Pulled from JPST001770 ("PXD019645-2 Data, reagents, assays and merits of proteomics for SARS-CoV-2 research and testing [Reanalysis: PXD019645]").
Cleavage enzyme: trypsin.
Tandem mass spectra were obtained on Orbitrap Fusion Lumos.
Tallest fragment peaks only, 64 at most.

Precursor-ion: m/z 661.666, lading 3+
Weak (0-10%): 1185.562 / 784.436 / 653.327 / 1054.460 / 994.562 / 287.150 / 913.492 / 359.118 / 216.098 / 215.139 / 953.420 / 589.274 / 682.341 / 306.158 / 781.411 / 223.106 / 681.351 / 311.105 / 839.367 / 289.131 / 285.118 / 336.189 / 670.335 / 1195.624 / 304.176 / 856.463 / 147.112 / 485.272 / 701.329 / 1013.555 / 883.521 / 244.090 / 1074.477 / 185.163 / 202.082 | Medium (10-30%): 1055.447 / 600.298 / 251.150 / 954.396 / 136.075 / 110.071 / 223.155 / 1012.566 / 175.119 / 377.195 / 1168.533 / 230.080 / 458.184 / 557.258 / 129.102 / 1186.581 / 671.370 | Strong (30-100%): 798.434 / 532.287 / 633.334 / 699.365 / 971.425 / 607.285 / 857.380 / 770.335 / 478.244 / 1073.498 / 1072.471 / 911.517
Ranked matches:
1. KIDQDVVITNSYETAMR, confident, 99%
Modifications: none | Calculated mass: 1981.9779 Da | Bond coverage: 12 of 16 | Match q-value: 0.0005 | Observed mass: 1981.976 Da | Order taken from the database: K1-Q4, S11-Y12
Interpreted peaks:
| m/z | ion |
|---|---|
| 136.08 | Imm-Y |
| 175.12 | y1 |
| 202.08 | int(NS) |
| 215.14 | int(IT) |
| 216.10 | int(TN) |
| 244.09 | int(DQ) |
| 289.13 | y2-NH3 |
| 306.16 | y2 |
| 359.12 | int(DQD) |
| 377.20 | y3 |
| 458.18 | int(DQDV) |
| 478.24 | y4 |
| 485.27 | b4 |
| 589.27 | y5-H2O |
| 600.30 | b5 |
| 607.29 | y5 |
| 671.37 | a6 |
| 681.35 | b6-H2O |
| 682.34 | b6-NH3 |
| 699.37 | b6 |
| 781.41 | b7-NH3 |
| 798.43 | b7 |
| 839.37 | y7-H2O |
| 857.38 | y7 |
| 883.52 | a8 |
| 911.52 | b8 |
| 953.42 | y8-H2O |
| 954.40 | y8-NH3 |
| 971.43 | y8 |
| 994.56 | b9-H2O |
| 1012.57 | b9 |
| 1054.46 | y9-H2O |
| 1055.45 | y9-NH3 |
| 1072.47 | y9 |
| 1168.53 | y10-NH3 |
| 1185.56 | y10 |
| 1195.62 | b11-H2O |